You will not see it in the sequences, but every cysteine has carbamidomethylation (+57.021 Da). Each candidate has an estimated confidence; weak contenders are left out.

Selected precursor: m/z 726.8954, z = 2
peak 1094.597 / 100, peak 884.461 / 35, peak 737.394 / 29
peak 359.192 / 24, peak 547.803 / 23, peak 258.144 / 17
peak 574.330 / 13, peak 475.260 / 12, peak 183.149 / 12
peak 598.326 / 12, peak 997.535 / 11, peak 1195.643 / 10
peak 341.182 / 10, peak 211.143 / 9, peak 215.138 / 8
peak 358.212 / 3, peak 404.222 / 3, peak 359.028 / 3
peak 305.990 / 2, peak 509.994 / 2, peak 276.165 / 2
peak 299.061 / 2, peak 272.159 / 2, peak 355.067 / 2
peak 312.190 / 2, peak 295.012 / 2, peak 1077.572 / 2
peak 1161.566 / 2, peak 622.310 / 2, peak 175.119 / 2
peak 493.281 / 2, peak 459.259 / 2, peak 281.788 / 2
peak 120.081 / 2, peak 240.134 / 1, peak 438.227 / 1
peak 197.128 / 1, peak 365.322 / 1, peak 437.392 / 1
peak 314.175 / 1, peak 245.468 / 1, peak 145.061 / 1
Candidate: SGITPLFYVAQTR (prob. 0.99)
PTMs: none | Chemical formula: C67H105N17O19 | Calculated mass: 1451.7773 Da | Precursor error: -0.7 ppm | Matched intensity: 93% | Cleavages seen: 11 of 12 | From protein: Ankyrin repeat and SOCS box protein 17 (ASB17, Q8WXJ9) | Residues: 146-158
Ion assignments:
  120.081 immonium F
  145.061 b2
  175.119 y1
  183.149 PL-CO internal
  197.128 IT-H2O internal
  211.143 PL internal
  215.138 IT internal
  240.134 b3-H2O
  258.144 b3
  272.159 GIT internal
  276.165 y2
  312.190 ITP internal
  341.182 b4-H2O
  358.212 PLF internal
  359.192 b4
  404.222 y3
  459.259 TPLF internal
  475.260 y4
  547.803 y9^2+
  574.330 y5
  598.326 y10^2+
  737.394 y6
  884.461 y7
  997.535 y8
  1077.572 y9-NH3
  1094.597 y9
  1195.643 y10

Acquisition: Taxonomy: Homo sapiens. The technique used to fragment the peptides was HCD.